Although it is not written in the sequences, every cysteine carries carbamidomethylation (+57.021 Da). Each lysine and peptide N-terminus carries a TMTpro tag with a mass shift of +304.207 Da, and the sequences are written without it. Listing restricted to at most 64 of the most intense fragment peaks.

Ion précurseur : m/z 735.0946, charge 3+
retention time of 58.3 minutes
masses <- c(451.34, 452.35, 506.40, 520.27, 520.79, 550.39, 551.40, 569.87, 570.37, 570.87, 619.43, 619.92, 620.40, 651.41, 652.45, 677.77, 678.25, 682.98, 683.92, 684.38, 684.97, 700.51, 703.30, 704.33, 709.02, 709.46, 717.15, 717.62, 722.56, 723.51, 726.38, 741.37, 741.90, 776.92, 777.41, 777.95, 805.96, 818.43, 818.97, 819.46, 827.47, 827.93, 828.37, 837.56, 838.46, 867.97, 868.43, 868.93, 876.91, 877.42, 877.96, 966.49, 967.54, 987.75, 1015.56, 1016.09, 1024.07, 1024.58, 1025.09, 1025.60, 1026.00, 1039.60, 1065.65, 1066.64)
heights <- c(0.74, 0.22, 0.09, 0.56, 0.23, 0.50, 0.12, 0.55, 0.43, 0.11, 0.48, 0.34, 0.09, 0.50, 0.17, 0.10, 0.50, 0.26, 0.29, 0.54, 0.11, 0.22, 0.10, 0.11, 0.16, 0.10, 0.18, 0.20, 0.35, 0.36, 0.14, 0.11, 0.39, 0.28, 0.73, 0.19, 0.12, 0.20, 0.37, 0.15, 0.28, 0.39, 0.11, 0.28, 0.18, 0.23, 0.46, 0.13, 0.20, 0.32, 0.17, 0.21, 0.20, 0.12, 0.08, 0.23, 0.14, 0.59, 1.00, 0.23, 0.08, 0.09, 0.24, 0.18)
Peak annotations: y1 at 451.34; b12++ at 777.41; b7++ at 520.27; b8++ at 569.87; b10++ at 684.38; y2 at 550.39; y3 at 651.41; b9++ at 619.43; b11++ at 741.90; b13++ at 827.93; y4 at 722.56; b14++ at 877.42; y5 at 837.56; y7 at 1065.65; y1 isotope at 452.35; y6 at 966.49; y5 isotope at 838.46; y7 isotope at 1066.64; y3 isotope at 652.45; y2 isotope at 551.40; b7 at 1039.60
Potential peptides:
- ARELGAHVVEDATVK	0.99
Elemental formula: C84[13C]14H165N23[15N]4O29
Monoisotopic mass: 2202.2618 Da
Precursor mass error: +0.1 ppm
Share of listed intensity explained: 44%
Backbone bonds with an ion: 8 of 14
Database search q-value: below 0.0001
From protein: FAD-binding protein (KY5_6674, A0A291QJE3)
Protein's organism: Streptomyces formicae

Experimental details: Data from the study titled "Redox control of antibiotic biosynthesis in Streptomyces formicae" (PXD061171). This one is from Streptomyces formicae. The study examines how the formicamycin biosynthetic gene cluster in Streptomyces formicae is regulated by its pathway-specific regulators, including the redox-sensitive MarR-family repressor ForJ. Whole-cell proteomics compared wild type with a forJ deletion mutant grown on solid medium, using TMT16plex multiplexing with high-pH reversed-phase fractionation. Sample conditions: material: whole-cell biomass; medium: SFM agar; time: 5 days growth. Digest: trypsin. These are CID spectra acquired on Orbitrap Eclipse. Fragment m/z values are accurate only to about 0.5.